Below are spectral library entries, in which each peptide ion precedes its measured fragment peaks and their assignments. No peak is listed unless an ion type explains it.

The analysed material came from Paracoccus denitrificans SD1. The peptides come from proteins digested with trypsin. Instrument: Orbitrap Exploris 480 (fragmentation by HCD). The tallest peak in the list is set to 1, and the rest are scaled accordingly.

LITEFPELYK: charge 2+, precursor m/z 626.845
pk 199.180 1.00 = a2
pk 1026.514 0.54 = y8
pk 649.355 0.40 = y5
pk 796.423 0.32 = y6
pk 227.175 0.28 = b2
pk 136.076 0.15 = imm. Y
pk 231.097 0.15 = internal TE
pk 340.187 0.11 = internal PEL
pk 120.081 0.11 = imm. F
pk 925.467 0.09 = y7
pk 203.103 0.09 = internal TE-CO
pk 423.262 0.08 = y3
pk 227.103 0.06 = internal PE
pk 310.176 0.06 = y2
pk 129.103 0.05 = y1-H2O
pk 147.113 0.05 = y1
pk 378.167 0.04 = internal TEF
pk 561.294 0.04 = y9-H2O^2+
pk 1139.597 0.04 = y9
pk 328.222 0.04 = b3
pk 215.139 0.04 = internal IT
pk 374.171 0.04 = internal EFP
pk 907.457 0.03 = y7-H2O
pk 102.056 0.03 = imm. E
pk 487.254 0.03 = internal FPEL
pk 310.212 0.03 = b3-H2O
pk 503.251 0.03 = internal PELY
pk 778.416 0.02 = y6-H2O
pk 213.087 0.02 = internal TE-H2O
Reliability: very high

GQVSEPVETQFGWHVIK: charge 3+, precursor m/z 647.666
pk 186.087 1.00 = b2
pk 720.884 0.62 = y12^2+
pk 169.061 0.44 = b2-NH3
pk 169.134 0.29 = internal PV-CO
pk 1244.647 0.28 = y10
pk 285.156 0.26 = b3
pk 1115.596 0.25 = y9
pk 886.492 0.21 = y7
pk 197.128 0.20 = internal PV
pk 739.423 0.19 = y6
pk 147.113 0.18 = y1
pk 326.170 0.16 = internal EPV
pk 260.197 0.15 = y2
pk 496.322 0.14 = y4
pk 1440.755 0.12 = y12
pk 1014.559 0.11 = y8
pk 712.375 0.11 = y12-NH3^2+
pk 217.082 0.09 = internal SE
pk 228.135 0.09 = internal QV
pk 711.881 0.09 = y12-H2O^2+
pk 187.108 0.09 = internal VS
pk 776.402 0.08 = y13-H2O^2+
Reliability: very high

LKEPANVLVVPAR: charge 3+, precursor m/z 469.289
pk 541.345 1.00 = y5
pk 442.277 0.51 = y4
pk 343.209 0.50 = y3
pk 654.435 0.35 = y6
pk 752.429 0.27 = b7
pk 653.361 0.19 = b6
pk 326.182 0.18 = y3-NH3
pk 175.119 0.17 = y1
pk 636.336 0.12 = b6-NH3
pk 185.165 0.08 = internal VL-CO
pk 213.160 0.08 = internal VL
pk 376.719 0.08 = b7^2+
pk 283.140 0.07 = internal PAN
pk 865.513 0.07 = b8
pk 735.409 0.06 = b7-NH3
pk 172.108 0.06 = y3^2+
pk 382.208 0.05 = internal PANV
pk 171.149 0.05 = internal VV-CO
pk 318.671 0.05 = b6-NH3^2+
pk 169.097 0.04 = internal PA
pk 734.419 0.04 = b7-H2O
pk 242.186 0.04 = b2
pk 433.259 0.04 = b8^2+
pk 199.144 0.04 = internal VV
pk 221.642 0.03 = y4^2+
pk 724.431 0.03 = a7
pk 368.207 0.03 = b7-NH3^2+
Reliability: very high

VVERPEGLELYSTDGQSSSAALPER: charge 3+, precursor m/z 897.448
pk 401.214 1.00 = y3
pk 917.468 0.51 = y9
pk 1122.616 0.47 = b10
pk 1009.531 0.45 = b9
pk 1285.679 0.39 = b11
pk 830.436 0.30 = y8
pk 514.300 0.25 = y4
pk 1102.548 0.24 = y11
pk 743.404 0.22 = y7
pk 585.336 0.21 = y5
pk 1217.578 0.18 = y12
pk 505.273 0.17 = b9^2+
pk 656.373 0.16 = y6
pk 1405.655 0.15 = y14
pk 1372.713 0.12 = b12
pk 880.489 0.12 = b8
pk 1318.620 0.11 = y13
pk 561.812 0.09 = b10^2+
pk 1045.522 0.09 = y10
pk 1588.789 0.08 = b14
pk 484.289 0.07 = b4
Reliability: very high